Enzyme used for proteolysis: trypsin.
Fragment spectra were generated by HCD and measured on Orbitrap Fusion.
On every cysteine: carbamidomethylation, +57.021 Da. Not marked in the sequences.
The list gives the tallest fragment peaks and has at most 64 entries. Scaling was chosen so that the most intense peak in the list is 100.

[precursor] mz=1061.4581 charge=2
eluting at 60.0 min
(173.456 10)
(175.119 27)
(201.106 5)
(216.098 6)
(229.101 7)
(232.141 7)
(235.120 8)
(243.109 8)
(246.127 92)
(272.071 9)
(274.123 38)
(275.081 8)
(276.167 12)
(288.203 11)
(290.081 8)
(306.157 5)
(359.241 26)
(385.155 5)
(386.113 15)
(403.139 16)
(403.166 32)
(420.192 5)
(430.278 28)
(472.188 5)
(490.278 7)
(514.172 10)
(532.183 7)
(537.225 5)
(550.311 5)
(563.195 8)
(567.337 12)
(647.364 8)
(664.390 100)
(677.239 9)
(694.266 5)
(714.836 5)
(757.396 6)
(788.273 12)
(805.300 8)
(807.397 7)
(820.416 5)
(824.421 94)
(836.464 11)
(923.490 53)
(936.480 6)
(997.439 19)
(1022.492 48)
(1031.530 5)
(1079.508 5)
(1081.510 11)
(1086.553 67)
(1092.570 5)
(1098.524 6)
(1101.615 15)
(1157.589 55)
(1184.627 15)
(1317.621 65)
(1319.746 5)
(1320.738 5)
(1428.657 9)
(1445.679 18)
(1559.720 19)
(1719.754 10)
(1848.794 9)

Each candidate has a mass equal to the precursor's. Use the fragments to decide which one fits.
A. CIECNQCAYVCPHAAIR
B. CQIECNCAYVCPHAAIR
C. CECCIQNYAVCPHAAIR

A
b and y ions matched: 20 for A, 12 for B and 10 for C.

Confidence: 0.99
What each peak is:
mz,ion
175.119,y1
288.203,y2
359.241,y3
430.278,y4
567.337,y5
664.390,y6
824.421,y7
923.490,y8
1086.553,y9
1157.589,y10
1317.621,y11
1445.679,y12
1559.720,y13
1719.754,y14
1848.794,y15
274.123,b2
403.166,b3
563.195,b4
677.239,b5
805.300,b6
550.311,y5-NH3
647.364,y6-NH3
807.397,y7-NH3
1428.657,y12-NH3
714.836,y12-NH3²⁺
385.155,b3-H2O
788.273,b6-NH3
246.127,a2
235.120,int PH
243.109,int NQ
272.071,int EC-H2O
275.081,int CN
290.081,int EC
306.157,int PHA
403.139,int CNQ
490.278,int PHAAI
532.183,int ECNQ